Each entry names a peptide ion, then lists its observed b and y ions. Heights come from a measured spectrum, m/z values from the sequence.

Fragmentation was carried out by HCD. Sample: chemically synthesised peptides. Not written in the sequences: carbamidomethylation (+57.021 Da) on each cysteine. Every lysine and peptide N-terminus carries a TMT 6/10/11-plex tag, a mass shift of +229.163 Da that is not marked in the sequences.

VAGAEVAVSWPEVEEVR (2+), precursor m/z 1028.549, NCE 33
175.119 21 (y1) | 274.187 10 (y2) | 329.239 100 (b1) | 400.276 11 (b2)
403.230 7 (y3) | 457.297 6 (b3) | 528.334 8 (b4) | 532.273 7 (y4)
631.341 7 (y5) | 657.377 17 (b5) | 756.445 14 (b6) | 827.482 14 (b7)
857.436 12 (y7) | 864.434 13 (y16 2+) | 926.551 16 (b8) | 1013.583 10 (b9)
1043.516 6 (y8) | 1130.548 11 (y9) | 1229.616 5 (y10) | 1300.653 12 (y11)
1399.722 8 (y12) | 1528.764 4 (y13) | 1656.823 5 (y15) | 1727.860 32 (y16)

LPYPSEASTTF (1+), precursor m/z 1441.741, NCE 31
267.134 2 (y2) | 343.254 100 (b1) | 440.307 25 (b2) | 526.251 1 (y5)
603.370 84 (b3) | 700.423 2 (b4) | 787.455 10 (b5) | 839.378 42 (y8)
916.498 29 (b6) | 987.535 18 (b7) | 1002.441 5 (y9) | 1074.567 13 (b8)
1099.494 30 (y10) | 1175.615 9 (b9) | 1276.662 6 (b10)

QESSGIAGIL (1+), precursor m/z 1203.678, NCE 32
358.229 42 (b1) | 487.271 57 (b2) | 574.303 36 (b3) | 661.335 33 (b4)
718.357 90 (b5) | 831.441 100 (b6) | 902.478 71 (b7) | 959.500 76 (b8)
1072.584 45 (b9)

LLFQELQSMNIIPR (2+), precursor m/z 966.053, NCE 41
175.119 20 (y1) | 272.172 44 (y2) | 343.254 100 (b1) | 385.256 11 (y3)
456.338 60 (b2) | 498.340 8 (y4) | 603.407 32 (b3) | 612.383 7 (y5)
731.465 29 (b4) | 743.423 7 (y6) | 830.455 12 (y7) | 860.508 54 (b5)
958.514 10 (y8) | 973.592 24 (b6) | 1071.598 20 (y9) | 1101.651 12 (b7)
1188.683 8 (b8) | 1200.641 12 (y10) | 1319.723 2 (b9) | 1328.699 11 (y11)
1433.766 6 (b10) | 1475.767 17 (y12) | 1588.852 12 (y13)

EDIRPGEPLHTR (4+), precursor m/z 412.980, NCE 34
175.119 18 (y1) | 207.116 31 (y3 2+) | 263.658 3 (y4 2+) | 276.167 39 (y2)
302.831 1 (y8 3+) | 312.185 16 (y5 2+) | 359.213 11 (b1) | 372.216 14 (b4 2+)
392.560 30 (y10 3+) | 413.226 95 (y3) | 449.253 22 (b6 2+) | 453.743 5 (y8 2+)
474.240 100 (b2) | 513.775 92 (b7 2+) | 526.310 21 (y4) | 531.794 1 (y9 2+)
562.301 14 (b8 2+) | 587.324 2 (b3) | 588.336 2 (y10 2+) | 618.843 7 (b9 2+)
623.362 9 (y5) | 645.849 1 (y11 2+) | 809.426 1 (y7)

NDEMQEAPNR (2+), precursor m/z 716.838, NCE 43
175.119 68 (y1) | 289.162 2 (y2) | 344.213 24 (b1) | 386.215 37 (y3)
423.200 7 (y7 2+) | 457.252 100 (y4) | 459.240 82 (b2) | 586.294 13 (y5)
588.283 91 (b3) | 714.353 11 (y6) | 719.323 60 (b4) | 845.393 25 (y7)
847.382 57 (b5) | 974.436 38 (y8) | 976.424 45 (b6) | 1047.461 16 (b7)
1089.463 11 (y9)

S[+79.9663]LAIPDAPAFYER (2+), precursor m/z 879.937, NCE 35
175.119 23 (y1) | 304.162 2 (y2) | 397.169 16 (b1) | 467.225 3 (y3)
510.253 4 (b2) | 581.290 24 (b3) | 614.293 3 (y4) | 685.330 2 (y5)
694.374 28 (b4) | 782.383 11 (y6) | 853.420 100 (y7) | 906.453 5 (b6)
968.447 3 (y8) | 977.491 4 (b7) | 1065.500 64 (y9) | 1178.584 10 (y10)
1249.621 10 (y11) | 1362.705 7 (y12)

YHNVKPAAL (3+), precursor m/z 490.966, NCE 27
132.102 1 (y1) | 203.139 3 (y2) | 265.650 2 (b2 2+) | 274.176 1 (y3)
322.671 16 (b3 2+) | 371.229 28 (y4) | 372.206 7 (b4 2+) | 393.234 1 (b1)
530.292 5 (b2) | 550.834 100 (b5 2+) | 634.879 2 (b7 2+) | 644.335 1 (b3)
670.398 2 (b8 2+) | 728.487 7 (y5)

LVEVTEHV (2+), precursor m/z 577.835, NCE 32
255.145 69 (y2) | 343.254 8 (b1) | 384.188 8 (y3) | 442.323 9 (b2)
485.235 5 (y4) | 519.295 69 (b7 2+) | 571.365 27 (b3) | 584.304 3 (y5)
670.434 25 (b4) | 713.346 2 (y6) | 771.481 26 (b5) | 812.415 2 (y7)
900.524 100 (b6)

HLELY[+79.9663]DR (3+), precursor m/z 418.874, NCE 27
175.119 17 (y1) | 184.118 12 (b1 2+) | 240.660 11 (b2 2+) | 290.146 7 (y2)
305.182 43 (b3 2+) | 323.633 11 (y4 2+) | 361.724 8 (b4 2+) | 367.229 100 (b1)
444.697 4 (y6 2+) | 480.313 25 (b2) | 483.238 3 (b5 2+) | 533.176 43 (y3)
540.752 7 (b6 2+) | 609.356 21 (b3) | 646.260 62 (y4) | 722.440 3 (b4)
775.302 13 (y5) | 888.386 3 (y6)

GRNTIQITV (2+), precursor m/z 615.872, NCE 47
118.086 12 (y1) | 219.134 36 (y2) | 287.192 7 (b1) | 329.695 47 (b4 2+)
386.237 33 (b5 2+) | 443.293 12 (b2) | 450.267 100 (b6 2+) | 506.809 4 (b7 2+)
557.336 8 (b3) | 658.383 17 (b4) | 771.467 30 (b5) | 899.526 25 (b6)

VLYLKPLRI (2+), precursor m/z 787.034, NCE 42
288.203 8 (y2) | 329.239 100 (b1) | 442.323 60 (b2) | 498.340 38 (y4)
538.368 22 (b5 2+) | 605.386 52 (b3) | 643.436 13 (b7 2+) | 718.470 22 (b4)
855.598 20 (y5) | 968.682 18 (y6) | 1131.745 53 (y7) | 1244.829 40 (y8)

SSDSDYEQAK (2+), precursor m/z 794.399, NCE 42
317.202 26 (b1) | 376.276 48 (y1) | 404.234 16 (b2) | 447.313 41 (y2)
519.261 80 (b3) | 575.371 17 (y3) | 606.293 11 (b4) | 704.414 16 (y4)
721.320 100 (b5) | 867.477 33 (y5) | 884.383 21 (b6) | 1013.426 24 (b7)
1141.485 23 (b8)